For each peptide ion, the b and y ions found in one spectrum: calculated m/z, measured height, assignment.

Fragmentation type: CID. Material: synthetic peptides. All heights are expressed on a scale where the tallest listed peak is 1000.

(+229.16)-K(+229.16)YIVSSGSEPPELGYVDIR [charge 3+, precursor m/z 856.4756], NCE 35
<pre>
835.467 : 1000 y7
705.406 : 920 b9²⁺
1158.615 : 550 y10
1140.612 : 480 b17²⁺
579.811 : 370 y10²⁺
1409.804 : 300 b9
288.203 : 220 y2
753.932 : 160 b10²⁺
640.884 : 140 b8²⁺
1061.563 : 130 y9
375.749 : 90 b2²⁺
481.826 : 90 b4²⁺
597.368 : 80 b7²⁺
722.383 : 80 y6
923.522 : 80 b13²⁺
432.291 : 70 b3²⁺
866.980 : 70 b12²⁺
525.342 : 60 b5²⁺
568.858 : 60 b6²⁺
802.458 : 50 b11²⁺
418.237 : 40 y7²⁺
750.491 : 40 b2
803.391 : 40 y15²⁺
962.644 : 40 b4
1049.676 : 40 b5
1083.098 : 40 b16²⁺
1280.761 : 40 b8
952.032 : 30 b14²⁺
964.510 : 30 y8
1033.564 : 30 b15²⁺
1197.154 : 30 b18²⁺
1374.690 : 30 y12
1431.711 : 30 y13
361.695 : 20 y6²⁺
482.759 : 20 y8²⁺
502.298 : 20 y4
531.285 : 20 y9²⁺
587.428 : 20 b1
863.576 : 20 b3
909.468 : 20 y17²⁺
1136.708 : 20 b6
1193.729 : 20 b7
1287.658 : 20 y11
1605.776 : 20 y15
403.230 : 10 y3
665.362 : 10 y5
687.849 : 10 y12²⁺
716.359 : 10 y13²⁺
</pre>

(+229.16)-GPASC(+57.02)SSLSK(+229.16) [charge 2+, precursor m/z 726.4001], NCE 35
<pre>
376.276 : 1000 y1
463.308 : 867 y2
750.456 : 867 y5
1165.608 : 767 y9
702.344 : 667 b5
910.487 : 667 y6
989.492 : 633 b8
663.424 : 600 y4
1076.524 : 600 b9
542.314 : 433 b4
287.192 : 400 b1
997.519 : 400 y7
789.376 : 333 b6
499.263 : 267 y7²⁺
583.308 : 267 y9²⁺
876.408 : 267 b7
384.244 : 200 b2
455.282 : 200 b3
576.392 : 133 y3
1068.556 : 67 y8
</pre>

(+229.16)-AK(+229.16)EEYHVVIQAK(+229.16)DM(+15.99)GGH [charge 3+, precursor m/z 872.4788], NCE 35
<pre>
658.465 : 1000 b2
707.908 : 980 b8²⁺
608.840 : 860 b6²⁺
1100.141 : 830 b13²⁺
764.450 : 490 b9²⁺
828.480 : 410 b10²⁺
1230.680 : 310 b16²⁺
1201.620 : 180 y9
1042.627 : 170 b12²⁺
960.477 : 160 y7
916.550 : 140 b4
1300.688 : 130 y10
889.440 : 110 y6
1088.536 : 110 y8
1079.614 : 100 b5
417.155 : 80 y4
650.848 : 80 y10²⁺
787.508 : 80 b3
1216.673 : 80 b6
458.779 : 60 b4²⁺
700.382 : 60 y11²⁺
1315.741 : 60 b7
532.182 : 50 y5
540.310 : 50 b5²⁺
863.998 : 50 b11²⁺
1173.658 : 50 b14²⁺
1414.809 : 50 b8
1399.756 : 40 y11
768.911 : 30 y12²⁺
394.258 : 20 b3²⁺
445.224 : 20 y6²⁺
480.742 : 20 y7²⁺
1158.115 : 20 y16²⁺
1527.894 : 20 b9
601.313 : 10 y9²⁺
</pre>

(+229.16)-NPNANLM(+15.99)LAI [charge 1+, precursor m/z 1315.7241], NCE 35
<pre>
1184.630 : 1000 b9
1113.592 : 580 b8
853.473 : 440 b6
972.518 : 400 y9
1000.508 : 340 b7
740.389 : 240 b5
626.346 : 110 b4
555.309 : 60 b3
576.343 : 20 y5
</pre>

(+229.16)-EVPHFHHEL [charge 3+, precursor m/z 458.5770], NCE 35
<pre>
557.293 : 1000 b7²⁺
488.764 : 827 b6²⁺
346.700 : 724 b4²⁺
359.213 : 483 b1
621.815 : 448 b8²⁺
535.262 : 310 y4
682.331 : 310 y5
398.203 : 276 y3
555.334 : 207 b3
692.393 : 172 b4
839.461 : 172 b5
458.281 : 138 b2
341.669 : 69 y5²⁺
976.520 : 69 b6
261.145 : 34 y2
508.259 : 34 y8²⁺
819.390 : 34 y6
</pre>

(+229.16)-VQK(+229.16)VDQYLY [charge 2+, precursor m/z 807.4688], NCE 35
<pre>
716.932 : 1000 b8²⁺
660.390 : 970 b7²⁺
514.829 : 730 b5²⁺
578.858 : 220 b6²⁺
579.324 : 200 y7²⁺
1028.651 : 130 b5
457.297 : 70 b2
329.239 : 40 b1
458.229 : 30 y3
913.624 : 30 b4
1156.709 : 30 b6
1157.640 : 30 y7
1285.699 : 30 y8
586.287 : 20 y4
814.555 : 20 b3
</pre>

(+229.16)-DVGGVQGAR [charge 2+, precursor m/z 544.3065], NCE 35
<pre>
743.416 : 1000 y8
345.197 : 760 b1
657.377 : 530 b5
913.494 : 490 b8
644.347 : 480 y7
785.435 : 440 b6
558.308 : 390 b4
842.457 : 280 b7
444.266 : 270 b2
175.119 : 250 y1
501.287 : 230 b3
530.305 : 100 y5
587.326 : 100 y6
431.236 : 80 y4
303.178 : 70 y3
322.677 : 60 y7²⁺
246.156 : 20 y2
372.212 : 20 y8²⁺
</pre>

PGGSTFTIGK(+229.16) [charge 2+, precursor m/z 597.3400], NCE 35
<pre>
433.297 : 1000 y2
647.429 : 418 y4
546.381 : 382 y3
794.497 : 364 y5
547.251 : 218 b6
818.404 : 164 b9
648.299 : 146 b7
761.383 : 127 b8
376.276 : 109 y1
400.183 : 73 b5
895.545 : 73 y6
212.103 : 55 b3
299.135 : 36 b4
520.303 : 36 y8²⁺
548.814 : 36 y9²⁺
1039.599 : 36 y8
448.276 : 18 y6²⁺
982.577 : 18 y7
</pre>

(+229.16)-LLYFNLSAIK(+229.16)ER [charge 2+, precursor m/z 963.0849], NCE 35
<pre>
932.573 : 1000 y6
1469.831 : 580 y10
1306.768 : 560 y9
619.402 : 510 b3
1582.915 : 500 y11
456.338 : 450 b2
1159.700 : 400 y8
876.029 : 350 b11²⁺
880.513 : 320 b5
343.254 : 300 b1
1751.051 : 260 b11
766.470 : 210 b4
993.597 : 180 b6
661.419 : 170 y3
1045.657 : 170 y7
845.541 : 160 y5
1080.629 : 120 b7
1264.750 : 120 b9
774.503 : 110 y4
811.508 : 100 b10²⁺
791.961 : 90 y11²⁺
1151.666 : 90 b8
735.419 : 80 y10²⁺
653.888 : 40 y9²⁺
1622.008 : 40 b10
580.353 : 20 y8²⁺
523.332 : 10 y7²⁺
</pre>

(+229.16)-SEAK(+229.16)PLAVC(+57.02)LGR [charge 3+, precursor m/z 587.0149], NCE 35
<pre>
437.774 : 1000 b4²⁺
627.895 : 631 b8²⁺
792.963 : 615 b11²⁺
885.497 : 569 y8
578.361 : 539 b7²⁺
542.842 : 461 b6²⁺
707.910 : 415 b9²⁺
657.400 : 369 y10²⁺
446.245 : 277 b2
764.452 : 215 b10²⁺
675.361 : 169 y6
621.881 : 138 y9²⁺
604.324 : 123 y5
721.921 : 123 y11²⁺
505.255 : 92 y4
517.282 : 92 b3
317.202 : 77 b1
486.300 : 62 b5²⁺
175.119 : 46 y1
788.445 : 46 y7
874.540 : 46 b4
345.224 : 31 y3
232.140 : 15 y2
</pre>

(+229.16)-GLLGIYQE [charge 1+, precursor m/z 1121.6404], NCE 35
<pre>
683.465 : 1000 b5
974.587 : 880 b7
846.529 : 830 b6
570.381 : 720 b4
513.360 : 340 b3
400.276 : 210 b2
835.456 : 30 y7
722.372 : 20 y6
439.182 : 10 y3
</pre>

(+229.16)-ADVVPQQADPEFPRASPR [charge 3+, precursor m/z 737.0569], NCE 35
<pre>
528.783 : 1000 y9²⁺
1153.605 : 200 b9
416.234 : 140 b2
614.371 : 80 b4
515.303 : 30 b3
798.400 : 30 y14²⁺
897.468 : 30 y16²⁺
1056.558 : 20 y9
</pre>